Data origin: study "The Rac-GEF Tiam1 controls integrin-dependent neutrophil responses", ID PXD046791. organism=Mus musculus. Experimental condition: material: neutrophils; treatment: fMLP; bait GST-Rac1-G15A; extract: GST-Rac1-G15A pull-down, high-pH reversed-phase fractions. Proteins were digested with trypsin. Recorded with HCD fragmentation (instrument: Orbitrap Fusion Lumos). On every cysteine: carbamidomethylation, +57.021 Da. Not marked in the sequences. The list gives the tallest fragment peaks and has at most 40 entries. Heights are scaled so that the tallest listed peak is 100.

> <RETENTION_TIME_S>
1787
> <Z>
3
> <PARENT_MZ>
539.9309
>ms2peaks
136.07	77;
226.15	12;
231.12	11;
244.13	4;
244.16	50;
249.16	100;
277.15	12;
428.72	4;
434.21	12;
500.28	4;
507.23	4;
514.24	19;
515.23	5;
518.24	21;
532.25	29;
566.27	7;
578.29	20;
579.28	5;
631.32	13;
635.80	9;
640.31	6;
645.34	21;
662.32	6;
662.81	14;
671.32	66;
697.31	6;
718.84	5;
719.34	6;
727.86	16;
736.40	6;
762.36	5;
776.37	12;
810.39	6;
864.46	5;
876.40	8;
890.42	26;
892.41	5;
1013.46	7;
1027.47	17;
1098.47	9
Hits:
- YIADK[+14.0157]HNMLGGCPK (0.75)
Observed mass: 1616.771 Da
Assignments: 249.16 -> a2 | 136.07 -> imm(Y) | 671.32 -> y12++ | 244.16 -> y2 | 518.24 -> y5 | 578.29 -> y10++ | 727.86 -> y13++ | 662.81 -> y12-NH3++ | 631.32 -> y6 | 226.15 -> y2-H2O | 277.15 -> b2 | 635.80 -> y11++ | 876.40 -> y8 | 1013.46 -> y9 | 662.32 -> y12-H2O++ | 719.34 -> y13-NH3++ | 762.36 -> y7 | 428.72 -> b7++ | 507.23 -> y9++